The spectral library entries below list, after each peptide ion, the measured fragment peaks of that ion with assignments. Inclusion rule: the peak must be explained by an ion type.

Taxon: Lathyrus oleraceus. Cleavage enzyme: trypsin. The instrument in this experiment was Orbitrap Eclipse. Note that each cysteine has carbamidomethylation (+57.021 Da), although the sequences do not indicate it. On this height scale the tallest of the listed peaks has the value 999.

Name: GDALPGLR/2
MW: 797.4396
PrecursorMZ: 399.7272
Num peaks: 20
86.096 257 Imm-L/I
145.061 34 a2
155.081 38 internal PG
158.092 27 y1-NH3
173.056 71 b2
175.119 139 y1
216.098 41 a3
221.642 99 y4++
226.082 29 b3-H2O
244.093 183 b3
268.166 29 internal LPG
271.176 14 y2-NH3
288.203 16 y2
328.198 25 y3-NH3
345.225 51 y3
424.268 21 y4-H2O
425.251 128 y4-NH3
442.278 999 y4
555.361 68 y5
626.398 90 y6
Reliability: very high, 99%

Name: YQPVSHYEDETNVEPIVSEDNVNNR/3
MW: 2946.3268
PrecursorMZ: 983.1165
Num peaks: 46
136.075 217 Imm-Y
183.149 188 internal PI-CO
211.144 128 internal PI
216.098 20 internal TN
275.103 62 b2-NH3
289.162 23 y2
292.129 243 b2
310.213 57 internal PIV
403.206 74 y3
502.273 31 y4
584.284 29 internal PVSHY
616.316 189 y5
628.816 237 y11++
666.282 31 b11-H2O++
675.288 29 b11++
712.343 24 b6
713.329 38 y6-H2O
723.302 48 b12-H2O++
723.801 48 b12-NH3++
731.343 135 y6
773.330 20 b13-NH3++
781.842 60 b13++
837.854 21 b14-NH3++
846.363 24 b14++
860.385 146 y7
875.404 32 b7
929.406 30 y8-H2O
930.395 37 y8-NH3
947.417 632 y8
1004.447 45 b8
1029.464 26 y9-NH3
1046.486 456 y9
1119.474 40 b9
1159.568 87 y10
1238.605 24 y11-H2O
1239.597 46 y11-NH3
1248.518 63 b10
1256.622 999 y11
1328.610 35 y23++
1331.552 35 b11-H2O
1349.564 60 b11
1367.647 40 y12-H2O
1385.662 170 y12
1463.603 87 b12
1562.671 67 b13
1691.712 124 b14
Reliability: very high, 99%

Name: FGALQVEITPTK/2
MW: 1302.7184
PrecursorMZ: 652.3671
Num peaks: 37
120.081 371 Imm-F
129.102 48 y1-H2O
130.086 38 y1-NH3
147.113 91 y1
177.102 131 a2
199.107 35 internal TP
205.097 630 b2
242.150 164 internal LQ
248.161 62 y2
276.134 919 b3
313.187 49 internal ALQ
327.203 64 y3-H2O
345.213 833 y3
357.177 44 internal QVE
361.224 229 a4
370.209 40 internal GALQ
389.218 123 b4
428.250 45 y4-H2O
446.261 437 y4
449.256 100 y8-H2O++
458.256 33 y8++
470.260 53 internal LQVE
500.251 55 b5-NH3
517.277 97 b5
559.345 189 y5
616.344 50 b6
670.378 78 y6-H2O
688.388 551 y6
745.386 38 b7
769.440 43 y7-H2O
787.455 999 y7
897.502 139 y8-H2O
898.487 340 y8-NH3
915.513 775 y8
1028.597 332 y9
1099.633 103 y10
1156.655 176 y11
Reliability: very high, 99%